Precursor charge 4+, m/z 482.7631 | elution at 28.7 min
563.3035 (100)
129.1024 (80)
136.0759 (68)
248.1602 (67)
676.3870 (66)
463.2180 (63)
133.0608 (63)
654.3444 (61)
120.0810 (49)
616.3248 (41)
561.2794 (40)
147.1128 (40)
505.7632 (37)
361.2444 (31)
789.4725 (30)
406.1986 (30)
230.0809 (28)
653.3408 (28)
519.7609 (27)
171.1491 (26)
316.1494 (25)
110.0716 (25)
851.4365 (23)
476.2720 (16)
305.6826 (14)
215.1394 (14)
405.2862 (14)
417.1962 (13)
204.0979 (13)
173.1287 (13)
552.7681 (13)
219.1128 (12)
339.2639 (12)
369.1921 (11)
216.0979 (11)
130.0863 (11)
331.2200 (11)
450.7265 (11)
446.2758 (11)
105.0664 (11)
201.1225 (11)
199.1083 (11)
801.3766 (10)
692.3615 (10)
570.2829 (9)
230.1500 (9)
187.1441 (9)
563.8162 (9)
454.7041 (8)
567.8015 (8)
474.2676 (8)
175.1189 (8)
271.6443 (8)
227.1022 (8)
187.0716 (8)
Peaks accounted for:
y5+ 563.3035
y1-H2O+ 129.1024
y2+ 248.1602
y6+ 676.3870
b9++ 463.2180
b11-H2O++ 561.2794
y1+ 147.1128
y3+ 361.2444
y7+ 789.4725
b8++ 406.1986
b10++ 519.7609
internal LSD 316.1494
imm(H) 110.0716
y4+ 476.2720
internal IT 215.1394
internal SDIT 417.1962
internal LS-CO 173.1287
y1-NH3+ 130.0863
internal LS 201.1225
y12-H2O++ 692.3615
b11++ 570.2829
y2-H2O+ 230.1500
internal IT-CO 187.1441
b9-NH3++ 454.7041
Candidate sequences: {"KNGGLGHM[+15.9949]NITLLSDITK": "99%"}
Formula: C82H142N24O27S; Precursor error: +1.9 ppm; Matched intensity: 54%; Bond coverage: 10 of 17; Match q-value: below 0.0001; From protein: Thioredoxin-dependent peroxide reductase, mitochondrial (Prdx3, P20108)

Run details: The sample was sourced from Mus musculus. Recorded for this sample: strain: NIH3T3; material: cell lysate; extract: biotinylated 20(S)-hydroxycholesterol probe pulldown. Digested with trypsin. The technique used to fragment the peptides was HCD.